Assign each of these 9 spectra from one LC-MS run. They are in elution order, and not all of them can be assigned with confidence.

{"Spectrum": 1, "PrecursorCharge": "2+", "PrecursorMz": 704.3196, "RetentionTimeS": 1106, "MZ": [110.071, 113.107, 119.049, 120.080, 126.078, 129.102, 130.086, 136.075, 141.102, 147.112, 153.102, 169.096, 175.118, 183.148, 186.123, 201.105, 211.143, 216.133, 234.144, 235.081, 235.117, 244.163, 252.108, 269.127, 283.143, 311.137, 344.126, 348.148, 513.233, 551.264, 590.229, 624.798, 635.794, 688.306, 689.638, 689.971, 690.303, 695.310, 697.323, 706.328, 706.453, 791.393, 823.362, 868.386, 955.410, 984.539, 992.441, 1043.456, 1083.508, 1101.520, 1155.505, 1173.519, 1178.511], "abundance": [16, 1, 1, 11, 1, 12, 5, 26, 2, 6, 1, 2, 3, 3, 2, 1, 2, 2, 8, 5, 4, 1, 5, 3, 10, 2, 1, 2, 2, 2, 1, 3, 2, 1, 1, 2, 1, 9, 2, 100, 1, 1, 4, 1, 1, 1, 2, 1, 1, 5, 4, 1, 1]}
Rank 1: HPMDFSTMK[Carbamidomethyl]EK (15%) / HPMDFSTM[Carbamidomethyl]KEK (10%) / HPMDFSTMKE[Carbamidomethyl]K (5%)
These differ only in where the modification sits.
Peak identities (best match):
H immonium: 110.071
F immonium: 120.080
y1-H2O: 129.102
y1-NH3: 130.086
y1: 147.112
b2: 235.117
int PMD: 344.126
b3-H2O: 348.148
y8-NH3²⁺: 513.233
y10²⁺: 635.794
parent-H2O²⁺: 695.310
y9-H2O: 1155.505
y9: 1173.519

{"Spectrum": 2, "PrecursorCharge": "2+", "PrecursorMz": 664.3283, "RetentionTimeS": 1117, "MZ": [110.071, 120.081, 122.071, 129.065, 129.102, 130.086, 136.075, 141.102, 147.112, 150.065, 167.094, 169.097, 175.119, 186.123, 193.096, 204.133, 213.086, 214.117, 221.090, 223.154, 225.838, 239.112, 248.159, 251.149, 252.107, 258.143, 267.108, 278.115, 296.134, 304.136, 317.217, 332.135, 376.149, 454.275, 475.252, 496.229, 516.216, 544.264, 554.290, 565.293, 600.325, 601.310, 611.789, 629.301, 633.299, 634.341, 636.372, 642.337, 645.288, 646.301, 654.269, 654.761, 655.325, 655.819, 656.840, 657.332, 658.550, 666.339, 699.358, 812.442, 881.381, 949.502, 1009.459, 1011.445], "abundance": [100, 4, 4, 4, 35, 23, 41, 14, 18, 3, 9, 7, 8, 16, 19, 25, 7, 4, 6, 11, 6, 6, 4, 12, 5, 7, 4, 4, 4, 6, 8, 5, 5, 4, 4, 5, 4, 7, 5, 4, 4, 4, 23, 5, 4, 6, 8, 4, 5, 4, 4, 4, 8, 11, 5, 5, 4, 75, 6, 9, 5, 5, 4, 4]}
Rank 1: not identified

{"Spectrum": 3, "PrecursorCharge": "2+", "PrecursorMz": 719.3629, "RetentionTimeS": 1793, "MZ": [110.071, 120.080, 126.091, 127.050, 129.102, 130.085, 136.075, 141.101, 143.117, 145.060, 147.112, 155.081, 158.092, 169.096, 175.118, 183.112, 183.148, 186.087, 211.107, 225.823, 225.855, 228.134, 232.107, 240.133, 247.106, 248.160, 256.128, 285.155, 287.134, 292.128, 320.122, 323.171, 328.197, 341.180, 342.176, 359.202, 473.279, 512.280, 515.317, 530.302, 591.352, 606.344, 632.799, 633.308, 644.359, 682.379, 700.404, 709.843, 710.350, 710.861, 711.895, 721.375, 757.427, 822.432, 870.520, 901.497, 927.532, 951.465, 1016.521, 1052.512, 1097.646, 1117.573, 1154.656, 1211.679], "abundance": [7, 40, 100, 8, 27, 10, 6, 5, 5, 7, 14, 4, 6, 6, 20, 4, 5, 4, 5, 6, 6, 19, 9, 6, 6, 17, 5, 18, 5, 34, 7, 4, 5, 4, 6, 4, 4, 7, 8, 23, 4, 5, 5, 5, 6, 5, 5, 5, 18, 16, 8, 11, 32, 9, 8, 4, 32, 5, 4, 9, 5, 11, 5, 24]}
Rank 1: QGTVTEGSSPAYLK (85%)
Chemical formula: C62H100N16O23; Calculated mass: 1436.7147 Da; Mass error: -2.4 ppm; Intensity explained: 18%; Bond coverage: 7 of 13; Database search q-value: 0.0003; Protein's organism: Homo sapiens
Peak identities:
y1-H2O: 129.102
y1-NH3: 130.085
Y immonium: 136.075
y1: 147.112
a2: 158.092
b2: 186.087
b3: 287.134
y5: 591.352
parent-H2O²⁺: 710.350
parent-NH3²⁺: 710.861
y8: 822.432
y9: 951.465
y10: 1052.512

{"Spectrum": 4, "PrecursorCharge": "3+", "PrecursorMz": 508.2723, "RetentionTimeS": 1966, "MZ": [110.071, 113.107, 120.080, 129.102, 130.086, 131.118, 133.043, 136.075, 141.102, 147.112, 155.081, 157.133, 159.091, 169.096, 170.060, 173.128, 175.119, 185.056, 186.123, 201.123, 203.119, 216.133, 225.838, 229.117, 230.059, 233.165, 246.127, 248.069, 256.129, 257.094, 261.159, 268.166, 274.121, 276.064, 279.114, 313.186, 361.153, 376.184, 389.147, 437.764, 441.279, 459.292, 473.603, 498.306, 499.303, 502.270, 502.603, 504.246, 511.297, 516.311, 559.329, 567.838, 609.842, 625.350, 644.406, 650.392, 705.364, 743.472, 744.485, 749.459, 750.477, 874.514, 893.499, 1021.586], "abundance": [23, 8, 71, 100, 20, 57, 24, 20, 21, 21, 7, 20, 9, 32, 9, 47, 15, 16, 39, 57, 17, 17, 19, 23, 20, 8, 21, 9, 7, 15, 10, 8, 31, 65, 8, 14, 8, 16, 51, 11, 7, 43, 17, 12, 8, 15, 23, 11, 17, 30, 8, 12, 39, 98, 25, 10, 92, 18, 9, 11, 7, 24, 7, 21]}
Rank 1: LC[Carbamidomethyl]DLFMVK[Carbamidomethyl]PSKK (65%) / LC[Carbamidomethyl]DLFMVKPSK[Carbamidomethyl]K (10%)
These differ only in where the modification sits.
Peak identities (best match):
F immonium: 120.080
y1-H2O: 129.102
y1-NH3: 130.086
C(cam) immonium: 133.043
y1: 147.112
int DL-CO: 201.123
int SK: 216.133
int DL: 229.117
int LF-CO: 233.165
a2: 246.127
int C[Carbamidomethyl]D-CO: 248.069
int LF: 261.159
b2: 274.121
int C[Carbamidomethyl]D: 276.064
int FM: 279.114
int PSK: 313.186
a3: 361.153
int DLF: 376.184
b3: 389.147
y7²⁺: 437.764
y4-H2O: 441.279
y4: 459.292
parent-H2O³⁺: 502.270
parent-NH3³⁺: 502.603
y8²⁺: 511.297
y9²⁺: 567.838
y10²⁺: 625.350
y5: 644.406
y11²⁺: 705.364
y6: 743.472
y7: 874.514
y8: 1021.586

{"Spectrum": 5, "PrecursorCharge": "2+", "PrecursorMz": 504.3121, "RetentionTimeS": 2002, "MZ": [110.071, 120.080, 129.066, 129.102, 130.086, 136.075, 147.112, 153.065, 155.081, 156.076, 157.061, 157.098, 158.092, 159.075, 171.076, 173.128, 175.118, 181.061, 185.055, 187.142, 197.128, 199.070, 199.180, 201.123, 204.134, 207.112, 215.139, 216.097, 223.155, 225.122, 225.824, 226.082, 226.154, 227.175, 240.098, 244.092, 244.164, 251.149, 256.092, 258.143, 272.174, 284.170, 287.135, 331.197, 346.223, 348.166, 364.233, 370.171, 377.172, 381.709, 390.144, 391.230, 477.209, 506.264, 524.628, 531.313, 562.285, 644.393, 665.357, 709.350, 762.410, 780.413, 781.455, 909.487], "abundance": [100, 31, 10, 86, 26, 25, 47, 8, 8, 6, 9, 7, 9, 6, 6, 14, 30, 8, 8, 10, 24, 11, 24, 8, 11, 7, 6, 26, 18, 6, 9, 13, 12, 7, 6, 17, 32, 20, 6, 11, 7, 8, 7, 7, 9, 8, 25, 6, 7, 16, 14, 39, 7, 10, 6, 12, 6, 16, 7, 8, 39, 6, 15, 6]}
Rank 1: LLHLLSSPK (99%)
Chemical formula: C47H82N12O12; Calculated mass: 1006.6175 Da; Mass error: -7.8 ppm; Intensity explained: 45%; Bond coverage: 6 of 8; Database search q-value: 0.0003
Peak identities:
H immonium: 110.071
y1-H2O: 129.102
y1-NH3: 130.086
y1: 147.112
a2: 199.180
y2-H2O: 226.154
b2: 227.175
y2: 244.164
y3: 331.197
b3-H2O: 346.223
b3: 364.233
y7²⁺: 391.230
y5: 531.313
y6: 644.393
y7: 781.455

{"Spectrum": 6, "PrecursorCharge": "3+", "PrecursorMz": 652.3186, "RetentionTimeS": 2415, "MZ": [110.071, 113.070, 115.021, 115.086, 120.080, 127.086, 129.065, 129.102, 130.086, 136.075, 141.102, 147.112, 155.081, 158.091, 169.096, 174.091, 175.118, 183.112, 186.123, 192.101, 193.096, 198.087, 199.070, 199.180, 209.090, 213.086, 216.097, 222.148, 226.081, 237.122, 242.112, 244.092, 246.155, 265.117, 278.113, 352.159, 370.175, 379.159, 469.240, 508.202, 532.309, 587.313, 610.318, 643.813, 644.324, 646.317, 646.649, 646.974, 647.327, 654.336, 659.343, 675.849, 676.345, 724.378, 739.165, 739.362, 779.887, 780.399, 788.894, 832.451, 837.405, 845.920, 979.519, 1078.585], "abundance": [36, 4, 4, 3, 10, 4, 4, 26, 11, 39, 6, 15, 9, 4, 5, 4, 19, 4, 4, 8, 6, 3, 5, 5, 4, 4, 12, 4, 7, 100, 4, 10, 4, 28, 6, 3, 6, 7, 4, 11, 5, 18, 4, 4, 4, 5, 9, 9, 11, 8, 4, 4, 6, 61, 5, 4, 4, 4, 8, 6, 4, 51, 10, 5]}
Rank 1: TYNEPGSQVFK[Carbamidomethyl]DANSIK (90%)
Chemical formula: C85H131N23O30; Calculated mass: 1953.9432 Da; Mass error: -4.7 ppm; Intensity explained: 71%; Bond coverage: 10 of 16; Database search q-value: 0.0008; Protein's organism: Homo sapiens
Peak identities:
F immonium: 120.080
int PG-CO: 127.086
y1-H2O: 129.102
y1-NH3: 130.086
Y immonium: 136.075
y1: 147.112
int PG: 155.081
int SQ-H2O: 198.087
int SQ: 216.097
int NE-H2O: 226.081
a2: 237.122
int PGS: 242.112
int NE: 244.092
b2: 265.117
int YN: 278.113
b3: 379.159
int PGSQV: 469.240
b4: 508.202
y5: 532.309
parent-H2O³⁺: 646.317
parent-NH3³⁺: 646.649
y6: 647.327
y12²⁺: 675.849
y12²⁺ M+1: 676.345
y13²⁺: 724.378
y14-H2O²⁺: 779.887
y14²⁺: 788.894
y7: 832.451
y15-NH3²⁺: 837.405
y15²⁺: 845.920
y8: 979.519
y9: 1078.585

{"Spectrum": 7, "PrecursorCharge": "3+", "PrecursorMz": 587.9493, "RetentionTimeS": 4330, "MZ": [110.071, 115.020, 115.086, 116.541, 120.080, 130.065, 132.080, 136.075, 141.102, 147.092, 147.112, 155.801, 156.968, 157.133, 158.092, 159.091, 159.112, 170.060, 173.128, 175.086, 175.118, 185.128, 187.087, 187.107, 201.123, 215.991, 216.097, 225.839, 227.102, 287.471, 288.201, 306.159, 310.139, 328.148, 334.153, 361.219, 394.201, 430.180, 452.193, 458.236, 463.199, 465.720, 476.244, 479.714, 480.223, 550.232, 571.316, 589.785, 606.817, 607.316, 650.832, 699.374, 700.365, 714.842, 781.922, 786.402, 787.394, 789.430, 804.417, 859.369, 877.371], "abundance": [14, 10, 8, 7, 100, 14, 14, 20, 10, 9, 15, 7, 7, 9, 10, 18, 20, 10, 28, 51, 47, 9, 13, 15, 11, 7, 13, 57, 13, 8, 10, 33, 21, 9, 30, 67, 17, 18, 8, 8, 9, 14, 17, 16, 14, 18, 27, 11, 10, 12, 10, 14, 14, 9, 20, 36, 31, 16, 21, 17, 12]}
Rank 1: none found

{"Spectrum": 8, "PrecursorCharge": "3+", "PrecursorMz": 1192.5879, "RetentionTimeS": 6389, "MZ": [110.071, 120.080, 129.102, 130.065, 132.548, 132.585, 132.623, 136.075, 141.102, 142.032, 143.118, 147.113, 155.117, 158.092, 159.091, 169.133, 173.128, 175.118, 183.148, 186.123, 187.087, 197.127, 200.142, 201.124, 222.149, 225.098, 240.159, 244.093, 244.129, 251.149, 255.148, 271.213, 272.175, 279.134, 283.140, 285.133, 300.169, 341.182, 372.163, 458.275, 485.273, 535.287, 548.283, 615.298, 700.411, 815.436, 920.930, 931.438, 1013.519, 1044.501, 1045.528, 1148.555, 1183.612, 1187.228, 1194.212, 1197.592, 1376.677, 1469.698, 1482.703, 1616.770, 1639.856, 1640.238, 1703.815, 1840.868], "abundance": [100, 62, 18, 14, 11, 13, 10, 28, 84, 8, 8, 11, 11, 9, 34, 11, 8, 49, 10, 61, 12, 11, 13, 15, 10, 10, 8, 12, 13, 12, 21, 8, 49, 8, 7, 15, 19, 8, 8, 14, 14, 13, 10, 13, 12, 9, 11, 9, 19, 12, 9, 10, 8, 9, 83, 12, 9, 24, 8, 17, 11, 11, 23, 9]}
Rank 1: [Carbamidomethyl]-KLADQC[Carbamidomethyl]TGLQGFLVFHSFGGGTGSGFTSLLMER (25%) / K[Carbamidomethyl]LADQC[Carbamidomethyl]TGLQGFLVFHSFGGGTGSGFTSLLMER (15%)
These differ only in where the modification sits.
Peak identities (best match):
H immonium: 110.071
F immonium: 120.080
b2-H2O²⁺: 141.102
y1-NH3: 158.092
int SL-CO: 173.128
y1: 175.118
b1: 186.123
int SL: 201.124
int HS: 225.098
int DQ: 244.093
a2: 271.213
int FH: 285.133
int FHS: 372.163
b4: 485.273
y4: 548.283
b11²⁺: 615.298
y18²⁺: 920.930
b8: 931.438
b9: 1044.501
b18-NH3²⁺: 1045.528
y11: 1197.592
b12: 1376.677
y15: 1469.698
y16: 1616.770
y17: 1703.815
y18: 1840.868

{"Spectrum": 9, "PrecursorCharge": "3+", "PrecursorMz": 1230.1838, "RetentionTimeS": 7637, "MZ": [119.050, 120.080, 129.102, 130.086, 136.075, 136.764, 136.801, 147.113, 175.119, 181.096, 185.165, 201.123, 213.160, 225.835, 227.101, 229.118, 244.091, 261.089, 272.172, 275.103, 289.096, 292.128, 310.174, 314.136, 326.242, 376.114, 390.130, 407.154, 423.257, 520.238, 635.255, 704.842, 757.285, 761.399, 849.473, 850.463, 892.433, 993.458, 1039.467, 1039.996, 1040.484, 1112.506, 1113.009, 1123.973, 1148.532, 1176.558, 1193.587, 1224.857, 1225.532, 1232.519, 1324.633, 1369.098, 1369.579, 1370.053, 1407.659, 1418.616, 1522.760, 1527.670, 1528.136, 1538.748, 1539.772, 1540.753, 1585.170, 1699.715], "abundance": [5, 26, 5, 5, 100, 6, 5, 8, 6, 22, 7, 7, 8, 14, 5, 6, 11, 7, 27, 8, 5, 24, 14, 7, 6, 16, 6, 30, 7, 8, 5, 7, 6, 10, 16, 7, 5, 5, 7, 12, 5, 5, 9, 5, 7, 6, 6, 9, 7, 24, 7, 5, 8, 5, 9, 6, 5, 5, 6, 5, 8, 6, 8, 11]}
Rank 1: YQDIDSMVEDFVMMFNNAC[Carbamidomethyl]TYNEPESLIYK and a sodium ion in place of a proton (+21.982 Da), position not fixed by the fragments (40%)
Peak identities:
F immonium: 120.080
y1-H2O: 129.102
y1-NH3: 130.086
Y immonium: 136.075
y1: 147.113
int SL: 201.123
int EP: 227.101
int DI: 229.118
int QD: 244.091
b2-NH3: 275.103
b2: 292.128
y2: 310.174
int PES: 314.136
b3-NH3: 390.130
b3: 407.154
y3: 423.257
b4: 520.238
b5: 635.255
y7: 849.473
y18²⁺: 1113.009
y22²⁺: 1369.098
y23²⁺: 1418.616
y25²⁺: 1527.670
y26²⁺: 1585.170

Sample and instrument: Species sampled: Homo sapiens. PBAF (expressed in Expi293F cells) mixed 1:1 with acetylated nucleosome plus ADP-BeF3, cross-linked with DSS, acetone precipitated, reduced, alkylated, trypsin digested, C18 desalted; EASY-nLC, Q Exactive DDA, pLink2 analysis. The sample: strain: Expi293F; material: purified recombinant PBAF complex bound to acetylated nucleosome; treatment: DSS cross-linking with ADP-BeF3. The proteins had been digested by trypsin. The spectra come from Q Exactive, and fragmentation was by HCD.